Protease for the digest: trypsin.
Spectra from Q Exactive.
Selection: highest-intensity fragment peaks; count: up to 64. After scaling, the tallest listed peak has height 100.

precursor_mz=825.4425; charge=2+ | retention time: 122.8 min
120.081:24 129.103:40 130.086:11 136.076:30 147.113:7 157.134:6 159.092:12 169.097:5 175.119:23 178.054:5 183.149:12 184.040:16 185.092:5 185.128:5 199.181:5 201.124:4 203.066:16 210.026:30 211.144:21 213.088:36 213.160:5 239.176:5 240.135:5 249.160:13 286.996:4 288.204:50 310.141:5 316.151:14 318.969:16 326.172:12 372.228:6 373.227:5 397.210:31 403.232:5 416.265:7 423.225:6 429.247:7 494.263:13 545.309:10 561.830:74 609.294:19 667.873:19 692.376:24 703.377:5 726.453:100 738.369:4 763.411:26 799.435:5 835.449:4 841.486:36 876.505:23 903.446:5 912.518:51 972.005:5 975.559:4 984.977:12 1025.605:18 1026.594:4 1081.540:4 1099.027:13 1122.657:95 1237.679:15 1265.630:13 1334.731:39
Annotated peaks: {"175.119": "y1 +R", "288.204": "y2 +L", "403.232": "y3 +D", "726.453": "y6 +PLL", "841.486": "y7 +D", "912.518": "y8 +A", "1025.605": "y9 +L", "1122.657": "y10 +P", "561.830": "y10²⁺", "1237.679": "y11 +D", "1334.731": "y12 +P", "667.873": "y12²⁺", "203.066": "b2 +SD", "316.151": "b3 +L", "738.369": "b7", "157.134": "internal LA-CO", "183.149": "internal LP-CO", "185.092": "internal PD-CO", "185.128": "internal LA", "211.144": "internal LP", "213.088": "internal PD", "310.141": "internal PDP", "326.172": "internal DLP", "397.210": "internal DPLA", "423.225": "internal LPDP", "494.263": "internal PDPLA", "609.294": "internal PDPLAD"}
ID: SDLPDPLADPLLDLR (99%)
PTMs: none
Elemental formula: C73H120N18O25
Monoisotopic mass: 1648.8672 Da
Intensity explained: 64%
Bond coverage: 11 of 14